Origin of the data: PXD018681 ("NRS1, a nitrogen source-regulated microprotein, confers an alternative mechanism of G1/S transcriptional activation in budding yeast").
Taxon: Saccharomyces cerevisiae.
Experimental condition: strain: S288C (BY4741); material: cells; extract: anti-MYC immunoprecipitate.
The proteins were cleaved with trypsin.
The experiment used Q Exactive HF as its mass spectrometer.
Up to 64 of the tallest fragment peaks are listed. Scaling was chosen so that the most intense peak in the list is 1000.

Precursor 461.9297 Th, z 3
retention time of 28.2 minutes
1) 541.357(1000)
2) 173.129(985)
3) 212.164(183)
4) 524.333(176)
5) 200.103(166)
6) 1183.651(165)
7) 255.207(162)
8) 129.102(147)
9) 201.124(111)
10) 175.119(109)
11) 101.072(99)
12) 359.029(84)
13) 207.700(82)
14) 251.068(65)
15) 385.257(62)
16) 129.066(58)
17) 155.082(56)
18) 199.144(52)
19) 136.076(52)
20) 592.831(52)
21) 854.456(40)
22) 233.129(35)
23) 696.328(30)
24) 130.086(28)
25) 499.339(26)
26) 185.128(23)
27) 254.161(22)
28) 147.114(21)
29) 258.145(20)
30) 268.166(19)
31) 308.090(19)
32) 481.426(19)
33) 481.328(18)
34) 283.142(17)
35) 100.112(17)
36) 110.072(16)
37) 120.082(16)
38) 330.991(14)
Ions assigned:
101.072 → GA-CO internal
129.066 → GA internal
173.129 → a2
175.119 → y1
185.128 → AL internal
200.103 → GAA internal
201.124 → b2
254.161 → PR internal
258.145 → b3
524.333 → y4-NH3
541.357 → y4
854.456 → y7-NH3
1183.651 → y11
Proposed peptide: TVGAALTNDPRIR (0.85)
Modifications: none
Formula: C58H102N20O19
Theoretical neutral mass: 1382.7630 Da
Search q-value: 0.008
Source protein: Magnesium-activated aldehyde dehydrogenase, cytosolic (ALD6, P54115)
Residues: 231-243